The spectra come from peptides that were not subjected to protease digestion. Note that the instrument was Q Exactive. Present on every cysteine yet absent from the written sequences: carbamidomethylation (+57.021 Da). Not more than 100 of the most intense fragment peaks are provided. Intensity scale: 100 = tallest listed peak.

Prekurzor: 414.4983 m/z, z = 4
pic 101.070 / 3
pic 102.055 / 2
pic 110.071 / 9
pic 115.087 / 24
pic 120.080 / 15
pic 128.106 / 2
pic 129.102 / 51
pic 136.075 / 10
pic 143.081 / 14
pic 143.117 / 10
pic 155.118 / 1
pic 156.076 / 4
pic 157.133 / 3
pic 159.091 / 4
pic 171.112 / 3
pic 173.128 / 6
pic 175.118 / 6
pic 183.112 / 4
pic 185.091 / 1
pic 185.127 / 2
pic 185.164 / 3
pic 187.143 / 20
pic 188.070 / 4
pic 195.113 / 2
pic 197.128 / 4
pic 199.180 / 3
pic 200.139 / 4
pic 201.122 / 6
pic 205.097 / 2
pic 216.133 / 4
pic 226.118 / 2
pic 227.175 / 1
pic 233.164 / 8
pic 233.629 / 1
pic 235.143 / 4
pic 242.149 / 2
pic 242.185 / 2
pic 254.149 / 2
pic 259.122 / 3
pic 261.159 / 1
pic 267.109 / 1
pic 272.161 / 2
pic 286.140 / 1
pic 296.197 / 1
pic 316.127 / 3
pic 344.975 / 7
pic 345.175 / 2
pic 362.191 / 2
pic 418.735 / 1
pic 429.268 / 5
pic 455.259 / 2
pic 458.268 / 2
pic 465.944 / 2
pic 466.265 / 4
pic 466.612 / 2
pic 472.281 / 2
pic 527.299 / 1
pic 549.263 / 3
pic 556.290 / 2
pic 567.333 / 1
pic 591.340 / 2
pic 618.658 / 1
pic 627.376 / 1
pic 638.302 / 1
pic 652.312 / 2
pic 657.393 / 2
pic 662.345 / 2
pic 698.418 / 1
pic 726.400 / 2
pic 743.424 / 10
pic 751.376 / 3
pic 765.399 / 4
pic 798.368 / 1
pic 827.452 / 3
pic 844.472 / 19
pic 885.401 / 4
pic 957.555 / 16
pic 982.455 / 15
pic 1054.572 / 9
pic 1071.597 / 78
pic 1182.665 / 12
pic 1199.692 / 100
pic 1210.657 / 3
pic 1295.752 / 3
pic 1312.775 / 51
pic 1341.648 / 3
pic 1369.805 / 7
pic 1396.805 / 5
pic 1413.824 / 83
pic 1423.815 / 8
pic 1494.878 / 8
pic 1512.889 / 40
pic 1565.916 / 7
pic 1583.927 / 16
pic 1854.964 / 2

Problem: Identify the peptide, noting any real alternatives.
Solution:
1) AAVTLKNLTGLNQRR	almost certain

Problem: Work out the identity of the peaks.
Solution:
175.118: y1
743.424: y6
844.472: y7
957.555: y8
1071.597: y9
1199.692: y10
1312.775: y11
1413.824: y12
1512.889: y13
1583.927: y14
143.081: b2
242.149: b3
698.418: b7
556.290: y4-NH3
726.400: y6-NH3
827.452: y7-NH3
1054.572: y9-NH3
527.299: y9-H2O 2+
1182.665: y10-NH3
591.340: y10-H2O 2+
1295.752: y11-NH3
1396.805: y12-NH3
1494.878: y13-H2O
1565.916: y14-H2O
115.087: a2
143.117: internal AV-CO
171.112: internal AV
173.128: internal VT-CO
183.112: internal VT-H2O
201.122: internal VT
242.185: internal LK
254.149: internal AVT-H2O
272.161: internal AVT
101.070: imm Q

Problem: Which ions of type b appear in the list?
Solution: b2, b3 and b7.